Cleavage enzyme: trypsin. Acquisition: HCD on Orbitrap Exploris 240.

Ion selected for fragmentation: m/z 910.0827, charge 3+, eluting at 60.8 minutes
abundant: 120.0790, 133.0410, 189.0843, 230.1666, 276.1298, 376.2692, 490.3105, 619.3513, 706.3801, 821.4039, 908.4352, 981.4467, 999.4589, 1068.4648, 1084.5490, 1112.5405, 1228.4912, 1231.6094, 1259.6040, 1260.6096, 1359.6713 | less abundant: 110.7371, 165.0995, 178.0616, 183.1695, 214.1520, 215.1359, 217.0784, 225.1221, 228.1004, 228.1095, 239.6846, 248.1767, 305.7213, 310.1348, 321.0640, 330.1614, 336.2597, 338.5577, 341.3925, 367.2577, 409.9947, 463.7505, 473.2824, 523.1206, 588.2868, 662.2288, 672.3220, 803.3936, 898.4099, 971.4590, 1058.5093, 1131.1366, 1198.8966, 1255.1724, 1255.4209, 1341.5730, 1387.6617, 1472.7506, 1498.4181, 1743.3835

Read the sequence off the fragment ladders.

For precursor m/z 910.0827 and charge 3+: neutral mass 2727.226 Da.

y ladder from the C-terminus, baseline water + proton = 19.018:
y1 376.2692: +357.2514 = K(+229.16)
y2 490.3105: +114.0413 = N
y3 619.3513: +129.0408 = E
y4 706.3801: +87.0288 = S
y5 821.4039: +115.0238 = D
y6 908.4352: +87.0313 = S
y7 1068.4648: +160.0296 = C(+57.02)
y8 1228.4912: +160.0264 = C(+57.02)
y9 1341.5730: +113.0818 = L/I
Interval from the last y ion to the full peptide (MH+): 1386.66 = an unresolved gap

b ions: N-terminus first, starting mass one proton (1.007):
b2 217.0784: +216.0711 = tentatively D + T, or E + S, order unknown
b3 330.1614: +113.0830 = L/I
b ion 672.3220: +342.1606 = tentatively R + W, order unknown
b ion 898.4099: +226.0879 = tentatively E + P, order unknown
b ion 999.4589: +101.0490 = T
b ion 1112.5405: +113.0816 = L/I
b ion 1259.6040: +147.0635 = F
b ion 1387.6617: +128.0577 = Q

Partial sequence: <216.0711>L<342.1606><226.0879>TLFQLC[Carbamidomethyl]C[Carbamidomethyl]SDSENK[TMT6plex]. Mass does not tell L from I, so L stands for either.

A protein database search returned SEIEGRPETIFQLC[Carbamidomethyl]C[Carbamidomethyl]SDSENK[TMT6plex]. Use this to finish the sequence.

Gap 216.0711 -> SE (216.075)
Gap 342.1606 -> EGR (342.165)
Gap 226.0879 -> PE (226.095)
Total: 2727.268 Da calculated, 2727.226 Da from the precursor.

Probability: 99%
Peak identities: {"490.3105": "y2", "706.3801": "y4", "120.0790": "immonium F", "1112.5405": "b10", "230.1666": "intact tag", "1231.6094": "a11", "1228.4912": "y8", "908.4352": "y6", "1068.4648": "y7", "821.4039": "y5", "999.4589": "b9", "133.0410": "immonium C(cam)", "1084.5490": "a10", "376.2692": "y1", "619.3513": "y3", "1260.6096": "b11 isotope", "1259.6040": "b11", "1359.6713": "a12", "276.1298": "int FQ", "189.0843": "a2", "981.4467": "b9-H2O", "1387.6617": "b12", "217.0784": "b2", "672.3220": "b6", "1341.5730": "y9", "898.4099": "b8", "330.1614": "b3", "971.4590": "a9", "321.0640": "int C[Carbamidomethyl]C[Carbamidomethyl]", "803.3936": "y5-H2O", "523.1206": "int C[Carbamidomethyl]C[Carbamidomethyl]SD", "215.1359": "int TI", "473.2824": "y2-NH3"}